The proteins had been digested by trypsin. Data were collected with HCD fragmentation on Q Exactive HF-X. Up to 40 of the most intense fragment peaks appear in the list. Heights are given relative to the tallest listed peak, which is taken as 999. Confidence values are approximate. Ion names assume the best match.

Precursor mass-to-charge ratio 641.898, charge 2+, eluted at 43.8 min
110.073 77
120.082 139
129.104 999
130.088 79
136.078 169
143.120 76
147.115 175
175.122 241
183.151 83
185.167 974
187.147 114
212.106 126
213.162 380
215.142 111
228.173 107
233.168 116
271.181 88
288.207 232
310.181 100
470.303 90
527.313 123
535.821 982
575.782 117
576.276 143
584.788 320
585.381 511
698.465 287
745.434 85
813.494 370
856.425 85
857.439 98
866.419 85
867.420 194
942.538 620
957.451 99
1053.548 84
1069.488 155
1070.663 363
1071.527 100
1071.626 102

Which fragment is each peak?
175.122 → y1
585.381 → y5
698.465 → y6
813.494 → y7
942.538 → y8
535.821 → y9 2+
213.162 → b2
470.303 → b4
527.313 → y9-NH3 2+
185.167 → a2
228.173 → int(VK)

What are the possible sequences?
IVKEDLPIISR
Chance of being right: 0.98
Next best: none